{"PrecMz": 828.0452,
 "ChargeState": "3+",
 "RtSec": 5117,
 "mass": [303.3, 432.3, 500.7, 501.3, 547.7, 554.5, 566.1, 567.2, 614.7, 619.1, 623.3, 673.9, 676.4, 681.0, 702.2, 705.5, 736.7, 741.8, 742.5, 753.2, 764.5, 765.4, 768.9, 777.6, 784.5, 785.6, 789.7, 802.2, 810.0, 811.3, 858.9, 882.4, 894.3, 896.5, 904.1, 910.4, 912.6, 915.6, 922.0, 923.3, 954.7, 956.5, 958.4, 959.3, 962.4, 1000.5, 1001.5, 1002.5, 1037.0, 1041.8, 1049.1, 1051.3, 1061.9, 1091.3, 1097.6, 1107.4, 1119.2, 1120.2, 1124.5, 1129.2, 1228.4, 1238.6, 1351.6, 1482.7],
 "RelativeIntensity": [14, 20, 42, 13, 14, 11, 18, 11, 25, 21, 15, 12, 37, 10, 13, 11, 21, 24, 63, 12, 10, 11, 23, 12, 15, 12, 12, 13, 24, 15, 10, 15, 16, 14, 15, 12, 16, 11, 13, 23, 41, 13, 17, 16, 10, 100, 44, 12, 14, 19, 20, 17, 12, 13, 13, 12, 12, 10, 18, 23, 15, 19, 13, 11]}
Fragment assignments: 303.3 [y2]; 432.3 [y3]; 500.7 [y8^2]; 501.3 [b4]; 623.3 [y10^2]; 676.4 [y5]; 736.7 [y12^2]; 882.4 [b7 or y14^2]; 904.1 [b15^2]; 1000.5 [y8]; 1001.5 [y8 isotope]; 1049.1 [y17^2]; 1124.5 [b9]; 1351.6 [b11]; 1482.7 [b12]
Candidate peptides:
- EQQN(+0.98)AFYEILNMPNLN(+0.98)EEQR - 0.70
- EQ(+0.98)QNAFYEILNMPNLN(+0.98)EEQR - 0.10
- EQQ(+0.98)NAFYEILNMPNLN(+0.98)EEQR - 0.10
Protein: Immunoglobulin G-binding protein A (spa, P38507) | Taxon: Staphylococcus aureus | Observed mass: 2481.114 Da

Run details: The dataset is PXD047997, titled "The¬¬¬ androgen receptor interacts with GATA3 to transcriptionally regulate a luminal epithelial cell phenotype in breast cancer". Sample from Homo sapiens. Recorded for this sample: material: breast cancer cell line chromatin; extract: chromatin immunoprecipitation (RIME). The digestion used trypsin. Instrument and fragmentation method: LTQ Orbitrap Velos, CID. Fragments were measured at unit resolution, so match them within 0.5 m/z.